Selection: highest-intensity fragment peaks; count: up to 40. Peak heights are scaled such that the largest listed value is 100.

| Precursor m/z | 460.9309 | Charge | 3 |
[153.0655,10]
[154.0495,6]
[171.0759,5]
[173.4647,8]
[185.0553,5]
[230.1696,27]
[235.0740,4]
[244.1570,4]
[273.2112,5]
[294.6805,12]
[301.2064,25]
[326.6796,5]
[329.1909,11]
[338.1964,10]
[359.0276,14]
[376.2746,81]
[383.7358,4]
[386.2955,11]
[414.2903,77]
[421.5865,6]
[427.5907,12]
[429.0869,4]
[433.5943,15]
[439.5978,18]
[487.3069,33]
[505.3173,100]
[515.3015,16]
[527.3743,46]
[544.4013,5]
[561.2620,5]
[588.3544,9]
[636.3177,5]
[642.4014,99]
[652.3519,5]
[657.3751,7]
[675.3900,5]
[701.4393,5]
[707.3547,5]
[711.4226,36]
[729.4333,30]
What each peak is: 505.3173 y2, 642.4014 b4, 376.2746 y1, 414.2903 b2, 527.3743 b3, 711.4226 b5-H2O, 487.3069 y2-H2O, 729.4333 b5, 230.1696 cleaved tag, 301.2064 b1, 439.5978 parent-CH4SO(3+), 294.6805 y3-CH4SO(2+), 386.2955 a2, 588.3544 y3-CH4SO, 273.2112 a1, 701.4393 a5, 675.3900 y4-CH4SO, 326.6796 y3(2+), 652.3519 y3, 235.0740 int(SM(+15.99)), 244.1570 y2-H2O(2+)
Shortlist:
* (+229.16)-AILDSM(+15.99)EK(+229.16) (0.99)
PTMs: a TMT 6/10/11-plex tag on the N-terminus, oxidation on M6 and a TMT 6/10/11-plex tag on K8
Calculated monoisotopic mass: 1379.7736 Da
Matched intensity: 81%
Species: Chaetomium thermophilum
Neutral mass: 1379.771 Da
Order taken from the database: none

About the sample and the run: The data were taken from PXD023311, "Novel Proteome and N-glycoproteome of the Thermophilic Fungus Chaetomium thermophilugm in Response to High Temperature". In terms of species, the sample is from Thermochaetoides thermophila. The proteins underwent trypsin digestion. These are HCD spectra acquired on Q Exactive Plus.